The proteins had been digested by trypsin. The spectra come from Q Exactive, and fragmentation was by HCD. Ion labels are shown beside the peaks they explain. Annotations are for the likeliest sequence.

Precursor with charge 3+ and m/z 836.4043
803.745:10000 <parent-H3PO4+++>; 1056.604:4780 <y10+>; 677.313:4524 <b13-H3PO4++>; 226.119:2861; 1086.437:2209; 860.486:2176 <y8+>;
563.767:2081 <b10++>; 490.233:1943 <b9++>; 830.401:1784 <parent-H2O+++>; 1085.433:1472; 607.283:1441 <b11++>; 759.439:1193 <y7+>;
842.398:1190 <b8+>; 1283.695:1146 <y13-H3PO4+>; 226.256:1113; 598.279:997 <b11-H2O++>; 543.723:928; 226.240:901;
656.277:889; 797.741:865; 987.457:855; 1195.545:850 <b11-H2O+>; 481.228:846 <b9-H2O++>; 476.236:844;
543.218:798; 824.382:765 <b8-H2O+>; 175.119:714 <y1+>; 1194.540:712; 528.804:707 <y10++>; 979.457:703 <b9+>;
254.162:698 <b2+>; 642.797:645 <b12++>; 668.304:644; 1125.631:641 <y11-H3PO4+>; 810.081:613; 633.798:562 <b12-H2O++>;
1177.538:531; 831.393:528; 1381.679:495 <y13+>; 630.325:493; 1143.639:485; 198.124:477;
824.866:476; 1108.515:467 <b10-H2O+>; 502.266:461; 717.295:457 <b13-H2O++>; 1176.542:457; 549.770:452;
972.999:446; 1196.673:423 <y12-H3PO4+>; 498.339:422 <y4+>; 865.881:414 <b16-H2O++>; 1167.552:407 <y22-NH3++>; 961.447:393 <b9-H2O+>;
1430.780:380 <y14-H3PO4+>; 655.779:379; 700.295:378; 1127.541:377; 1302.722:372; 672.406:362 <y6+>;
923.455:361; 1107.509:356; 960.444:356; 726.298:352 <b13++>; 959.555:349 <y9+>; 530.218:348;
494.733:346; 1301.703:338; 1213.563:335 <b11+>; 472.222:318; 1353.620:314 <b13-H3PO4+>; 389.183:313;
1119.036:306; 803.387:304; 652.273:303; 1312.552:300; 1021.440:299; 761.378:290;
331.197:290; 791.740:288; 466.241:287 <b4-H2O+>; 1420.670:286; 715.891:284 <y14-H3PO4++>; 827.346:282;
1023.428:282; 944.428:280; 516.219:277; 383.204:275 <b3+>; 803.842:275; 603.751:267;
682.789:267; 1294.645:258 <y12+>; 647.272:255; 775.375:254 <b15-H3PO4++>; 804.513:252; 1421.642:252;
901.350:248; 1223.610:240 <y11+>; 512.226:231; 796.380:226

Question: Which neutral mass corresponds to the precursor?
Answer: The value is 2506.191 Da, the product of (m/z − 1.00728) and 3.

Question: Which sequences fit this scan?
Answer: RPETPSSSHFSAS[Phospho]PVTSSSPLLR
Confidence: 95%

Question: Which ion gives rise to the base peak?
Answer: The peak at m/z 803.745 is parent-H3PO4+++: the whole peptide after loss of phosphoric acid.

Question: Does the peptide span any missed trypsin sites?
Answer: No missed sites.

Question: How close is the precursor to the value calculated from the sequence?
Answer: The error is +2.3 ppm relative to the theoretical m/z of 836.4024.

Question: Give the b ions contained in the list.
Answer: b2, b3, b8, b9, b10, b11, b12 and b13.